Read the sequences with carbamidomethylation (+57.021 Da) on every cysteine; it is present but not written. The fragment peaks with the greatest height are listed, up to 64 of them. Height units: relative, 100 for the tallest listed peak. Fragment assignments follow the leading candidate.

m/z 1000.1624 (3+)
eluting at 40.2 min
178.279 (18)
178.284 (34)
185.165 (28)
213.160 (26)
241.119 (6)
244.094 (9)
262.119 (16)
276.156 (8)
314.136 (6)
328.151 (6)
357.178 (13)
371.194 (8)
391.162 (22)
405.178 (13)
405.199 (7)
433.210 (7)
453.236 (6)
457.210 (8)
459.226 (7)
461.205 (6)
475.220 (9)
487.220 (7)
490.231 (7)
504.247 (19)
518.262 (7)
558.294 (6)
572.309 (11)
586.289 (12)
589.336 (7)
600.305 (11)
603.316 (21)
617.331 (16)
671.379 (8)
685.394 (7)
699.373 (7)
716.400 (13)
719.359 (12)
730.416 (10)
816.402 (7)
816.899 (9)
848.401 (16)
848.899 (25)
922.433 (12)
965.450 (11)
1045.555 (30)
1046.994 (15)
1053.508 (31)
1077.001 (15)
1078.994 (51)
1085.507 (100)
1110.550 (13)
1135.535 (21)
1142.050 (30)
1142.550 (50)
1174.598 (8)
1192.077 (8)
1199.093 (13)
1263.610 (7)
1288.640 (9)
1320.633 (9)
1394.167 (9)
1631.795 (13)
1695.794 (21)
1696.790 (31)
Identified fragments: 276.156 -> y2 +EK, 405.199 -> y3 +E, 719.359 -> y6 +SNI, 1045.555 -> y9 +PTK, 1174.598 -> y10 +E, 1288.640 -> y11 +N, 1695.794 -> y14 +PYM[Oxidation], 848.401 -> y14^2+, 965.450 -> y16^2+ +SF, 617.331 -> b5, 730.416 -> b6 +I, 1631.795 -> y14-CH4SO, 816.402 -> y14-CH4SO^2+, 600.305 -> b5-NH3, 589.336 -> a5, 816.899 -> y14-CH4SO^2+ 13C, 848.899 -> y14^2+ 13C, 1696.790 -> y14 13C
Putative IDs: {"LIFNEILPESFPYM[Oxidation]NEPTKSNIEEK": "high, 90%"}
Modified residues: oxidation on M14 | Monoisotopic mass: 2997.4681 Da | Error: -0.9 ppm | Share of listed intensity explained: 25% | Bond coverage: 10 of 24 | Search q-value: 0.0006 | Precursor neutral mass: 2997.465 Da | Order not shown by the fragments: L1-E5, L7-E9, S10-F11, P12-M14, P17-K19, S20-I22, E24-K25

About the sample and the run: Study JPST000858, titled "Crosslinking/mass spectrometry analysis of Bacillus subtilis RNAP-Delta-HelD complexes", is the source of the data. Sample conditions: organism: Bacillus subtilis; material: purified RNA polymerase complex; genotype: RNAP from helD and rpoE (delta) deletion strain; treatment: delta and HelD added; extract: SEC-enriched crosslinked peptides; fraction: SEC fraction 5. Protein digestion was performed with trypsin. Acquisition was done on Orbitrap Fusion Lumos.